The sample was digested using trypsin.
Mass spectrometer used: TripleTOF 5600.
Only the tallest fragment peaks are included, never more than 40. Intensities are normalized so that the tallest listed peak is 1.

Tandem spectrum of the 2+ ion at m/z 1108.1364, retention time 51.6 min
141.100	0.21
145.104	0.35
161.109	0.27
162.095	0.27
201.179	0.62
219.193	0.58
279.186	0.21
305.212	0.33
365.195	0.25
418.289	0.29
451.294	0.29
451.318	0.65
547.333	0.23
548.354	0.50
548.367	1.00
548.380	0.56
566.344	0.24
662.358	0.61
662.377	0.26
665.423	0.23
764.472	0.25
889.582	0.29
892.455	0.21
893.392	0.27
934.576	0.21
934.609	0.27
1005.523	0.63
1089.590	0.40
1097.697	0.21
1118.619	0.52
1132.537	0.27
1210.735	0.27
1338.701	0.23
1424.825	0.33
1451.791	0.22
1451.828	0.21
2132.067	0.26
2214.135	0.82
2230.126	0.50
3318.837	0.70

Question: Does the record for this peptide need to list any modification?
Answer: Yes, the following: an iTRAQ 8-plex tag on the N-terminus and an iTRAQ 8-plex tag on K14.

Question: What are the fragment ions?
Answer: 451.318 -> y(1), 566.344 -> y(2), 665.423 -> y(3), 764.472 -> y(4), 934.576 -> y(6), 1210.735 -> y(8), 418.289 -> b(1), 547.333 -> b(2), 662.358 -> b(3), 892.455 -> b(5), 1005.523 -> b(6), 1118.619 -> b(7), 1338.701 -> b(9), 1451.791 -> b(10), 305.212 -> intact tag

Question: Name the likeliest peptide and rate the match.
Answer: (itraq8)-LEDTELIYGIVVDK(itraq8)
ID confidence: 0.99

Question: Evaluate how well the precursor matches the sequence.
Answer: Compared with the calculated m/z (1108.1377), the error amounts to -1.2 ppm.

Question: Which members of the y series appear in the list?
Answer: y1, y2, y3, y4, y6 and y8.